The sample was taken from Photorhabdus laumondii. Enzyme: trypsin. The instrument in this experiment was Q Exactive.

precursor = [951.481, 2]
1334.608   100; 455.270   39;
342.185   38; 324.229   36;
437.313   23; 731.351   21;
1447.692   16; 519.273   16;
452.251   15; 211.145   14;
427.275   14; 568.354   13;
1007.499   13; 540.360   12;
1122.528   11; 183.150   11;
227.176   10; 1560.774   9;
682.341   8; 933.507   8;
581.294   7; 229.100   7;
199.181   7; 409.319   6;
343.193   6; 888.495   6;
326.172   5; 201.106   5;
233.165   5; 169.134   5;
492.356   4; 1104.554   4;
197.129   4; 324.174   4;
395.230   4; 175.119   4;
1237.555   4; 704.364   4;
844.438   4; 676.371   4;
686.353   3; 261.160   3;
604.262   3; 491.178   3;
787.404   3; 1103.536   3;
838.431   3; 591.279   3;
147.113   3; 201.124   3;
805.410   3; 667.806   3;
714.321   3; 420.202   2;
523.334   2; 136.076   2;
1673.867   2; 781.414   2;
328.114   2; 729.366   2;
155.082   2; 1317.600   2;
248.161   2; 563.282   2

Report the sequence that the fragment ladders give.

The precursor is at m/z 951.481, its charge is 2+, and its neutral mass is 1900.947 Da.

y series, read from the C-terminus, starting from water plus a proton (19.018):
y1 175.119: +156.101 = R
y3 420.202: +245.083 = possibly M + N (order not shown)
y4 519.273: +99.071 = V
y6 731.351: +212.078 = possibly D + P (order not shown)
y7 844.438: +113.087 = L/I
y8 1007.499: +163.061 = Y
y9 1122.528: +115.029 = D
y10 1237.555: +115.027 = D
y11 1334.608: +97.053 = P
y12 1447.692: +113.084 = L/I
y13 1560.774: +113.082 = L/I
y14 1673.867: +113.093 = L/I
From the final y ion to the full peptide (MH+): 228.09 = possibly M + P, or N + N (order not shown)

b series, read from the N-terminus, starting from a proton (1.007):
b2 229.100: +228.093 = possibly D + L/I, or E + V, or M + P, or N + N (order not shown)
b3 342.185: +113.085 = L/I
b4 455.270: +113.085 = L/I
b5 568.354: +113.084 = L/I

Partial sequence: [228.093]LLLPDDYL[212.078]V[245.083]R. L is written for L/I.

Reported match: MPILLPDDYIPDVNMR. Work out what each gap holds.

MP weighs 228.093, for the gap of 228.093.
PD weighs 212.080, for the gap of 212.078.
NM weighs 245.083, for the gap of 245.083.
The whole peptide comes to 1900.943 Da, against 1900.947 measured.

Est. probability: 99%
Peak assignments: 1334.608 (y11) | 455.270 (b4) | 342.185 (b3) | 324.229 (internal PIL) | 437.313 (internal PILL) | 731.351 (y6) | 1447.692 (y12) | 519.273 (y4) | 211.145 (internal PI) | 427.275 (a4) | 568.354 (b5) | 1007.499 (y8) | 540.360 (a5) | 1122.528 (y9) | 183.150 (internal PI-CO) | 227.176 (internal IL) | 1560.774 (y13) | 229.100 (b2) | 199.181 (internal IL-CO) | 343.193 (b3 M+1) | 326.172 (internal LPD) | 201.106 (a2) | 324.174 (b3-H2O) | 175.119 (y1) | 1237.555 (y10) | 844.438 (y7) | 604.262 (internal PDDYI) | 491.178 (internal PDDY) | 667.806 (y11(2+)) | 714.321 (y6-NH3) | 420.202 (y3) | 136.076 (Y immonium) | 1673.867 (y14) | 328.114 (internal PDD)